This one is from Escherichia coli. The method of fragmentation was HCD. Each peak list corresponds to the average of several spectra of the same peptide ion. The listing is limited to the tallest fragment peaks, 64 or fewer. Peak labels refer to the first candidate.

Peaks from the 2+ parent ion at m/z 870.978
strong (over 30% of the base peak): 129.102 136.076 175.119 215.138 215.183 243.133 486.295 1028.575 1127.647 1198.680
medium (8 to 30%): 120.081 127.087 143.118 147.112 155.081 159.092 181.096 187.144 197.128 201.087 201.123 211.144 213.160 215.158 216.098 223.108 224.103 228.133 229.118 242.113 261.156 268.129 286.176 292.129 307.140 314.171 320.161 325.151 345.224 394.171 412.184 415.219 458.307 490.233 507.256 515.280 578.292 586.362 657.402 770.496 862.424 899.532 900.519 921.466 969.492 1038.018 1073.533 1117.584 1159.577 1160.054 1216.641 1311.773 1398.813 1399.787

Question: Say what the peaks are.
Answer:
- y1+, 175.119
- y3+, 345.224
- y4+, 458.307
- y5+, 586.362
- y6+, 657.402
- y7+, 770.496
- y8+, 899.532
- y9+, 1028.575
- y10+, 1127.647
- y11+, 1198.680
- y12+, 1311.773
- y13+, 1398.813
- b2+, 155.081
- b3+, 242.113
- b3-H2O+, 224.103
- b4-H2O+, 325.151
- b5-H2O+, 412.184
- a2+, 127.087
- internal ELA, 314.171

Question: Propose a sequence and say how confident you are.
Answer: GPSTSIAVEELAQLGIR [firm, 99%]

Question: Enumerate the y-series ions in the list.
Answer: y1, y3, y4, y5, y6, y7, y8, y9, y10, y11, y12 and y13.

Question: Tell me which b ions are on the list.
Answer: b2 and b3.

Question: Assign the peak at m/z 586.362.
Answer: The peak at m/z 586.362 is y5+: the last 5 residues (QLGIR), charge 1+.

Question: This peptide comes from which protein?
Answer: Uridine phosphorylase (udp, P12758), residues 71 to 87.